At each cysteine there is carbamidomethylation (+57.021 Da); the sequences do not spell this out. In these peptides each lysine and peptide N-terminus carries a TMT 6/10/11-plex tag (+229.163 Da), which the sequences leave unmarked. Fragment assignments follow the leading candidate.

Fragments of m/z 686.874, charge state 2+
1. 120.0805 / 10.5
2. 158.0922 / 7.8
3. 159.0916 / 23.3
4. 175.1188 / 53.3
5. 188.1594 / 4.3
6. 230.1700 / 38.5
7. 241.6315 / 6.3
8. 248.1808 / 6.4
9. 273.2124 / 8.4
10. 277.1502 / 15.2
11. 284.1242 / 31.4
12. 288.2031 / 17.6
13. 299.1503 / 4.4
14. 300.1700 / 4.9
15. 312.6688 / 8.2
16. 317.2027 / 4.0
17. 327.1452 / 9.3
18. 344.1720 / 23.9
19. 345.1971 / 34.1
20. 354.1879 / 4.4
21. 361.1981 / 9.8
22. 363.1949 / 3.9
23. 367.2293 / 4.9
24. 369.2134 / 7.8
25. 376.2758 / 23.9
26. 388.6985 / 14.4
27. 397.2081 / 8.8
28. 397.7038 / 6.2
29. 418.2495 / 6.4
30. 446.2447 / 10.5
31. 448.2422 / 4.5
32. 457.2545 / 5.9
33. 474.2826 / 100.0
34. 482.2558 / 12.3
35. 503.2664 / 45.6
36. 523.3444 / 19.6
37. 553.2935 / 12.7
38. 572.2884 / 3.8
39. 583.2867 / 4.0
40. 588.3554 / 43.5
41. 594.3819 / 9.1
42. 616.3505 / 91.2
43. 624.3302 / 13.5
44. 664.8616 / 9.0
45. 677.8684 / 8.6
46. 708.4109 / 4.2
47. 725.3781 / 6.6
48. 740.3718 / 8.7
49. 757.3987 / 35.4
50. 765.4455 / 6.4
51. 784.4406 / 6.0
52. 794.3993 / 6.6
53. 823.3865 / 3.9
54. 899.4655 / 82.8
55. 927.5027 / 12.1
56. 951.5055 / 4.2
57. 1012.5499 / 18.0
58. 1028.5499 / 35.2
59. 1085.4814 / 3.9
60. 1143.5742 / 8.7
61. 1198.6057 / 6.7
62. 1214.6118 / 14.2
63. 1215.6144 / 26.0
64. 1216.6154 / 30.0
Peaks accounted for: y1 at 175.1188, y2 at 361.1981, y3 at 474.2826, y6 at 757.3987, y8 at 927.5027, y9 at 1028.5499, b1 at 345.1971, b2 at 446.2447, b3 at 503.2664, b4 at 616.3505, b6 at 784.4406, b7 at 899.4655, b8 at 1012.5499, y1-NH3 at 158.0922, y2-NH3 at 344.1720, y3-NH3 at 457.2545, y4-NH3 at 572.2884, y6-NH3 at 740.3718, a1 at 317.2027, a2 at 418.2495, a4 at 588.3554, parent-H2O++ at 677.8684, int PAD at 284.1242, int IW at 300.1700, int TGIP at 369.2134, int IPAD at 397.2081, int PADIW at 583.2867, imm(W) at 159.0916, whole tag at 230.1700
Proposed peptides:
* DTGIPADIWR [99%]
Modified residues: only the fixed ones; Chemical formula: C59[13C]4H98N15[15N]O18; Share of listed intensity explained: 69%; Bonds covered: 8 of 9; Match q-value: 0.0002; Neutral mass: 1371.733 Da

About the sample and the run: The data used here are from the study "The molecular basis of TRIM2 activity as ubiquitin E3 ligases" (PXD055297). Species in the dataset: Homo sapiens and Mus musculus. Recorded for this sample: method: TMT isobaric labelling, high pH reversed-phase fractionation, nanoLC-MS/MS DDA; fraction: fraction 10. Protein cleavage by trypsin. Fragmented by HCD.